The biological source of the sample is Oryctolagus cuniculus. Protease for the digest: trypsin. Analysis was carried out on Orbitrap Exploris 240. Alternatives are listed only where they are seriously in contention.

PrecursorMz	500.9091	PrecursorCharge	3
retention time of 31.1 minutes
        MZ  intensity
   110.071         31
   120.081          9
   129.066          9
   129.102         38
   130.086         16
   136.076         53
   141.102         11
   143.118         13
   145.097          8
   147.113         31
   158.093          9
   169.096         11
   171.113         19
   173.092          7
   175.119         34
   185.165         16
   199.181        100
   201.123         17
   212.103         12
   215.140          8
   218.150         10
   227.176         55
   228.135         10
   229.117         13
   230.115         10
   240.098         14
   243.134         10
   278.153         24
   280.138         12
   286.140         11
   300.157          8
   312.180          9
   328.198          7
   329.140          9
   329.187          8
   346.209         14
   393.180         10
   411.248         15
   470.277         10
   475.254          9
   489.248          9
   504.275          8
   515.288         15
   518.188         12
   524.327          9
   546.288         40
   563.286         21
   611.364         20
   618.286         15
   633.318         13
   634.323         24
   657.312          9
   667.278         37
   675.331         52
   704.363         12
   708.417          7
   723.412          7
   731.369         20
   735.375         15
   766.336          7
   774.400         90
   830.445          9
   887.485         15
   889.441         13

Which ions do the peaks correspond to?
mz,ion
147.11,y1 +K
278.15,y2 +M
393.18,y3 +D
563.29,y5 +GL
634.32,y6 +A
735.38,y7 +T
280.14,b3 +AAH
667.28,b7
129.10,y1-H2O
130.09,y1-NH3
110.07,H immonium

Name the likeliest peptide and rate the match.
AAHSEGNVTAGLDMK
Assignment confidence: 99%
Likely interfering peptide: LLVEAEQAK, 2+, precursor 500.79. Ions: y2 218.15, b2 227.18, y3 346.21, y4 475.25, y5 546.29, y6 675.33, y7 774.40, y8 887.49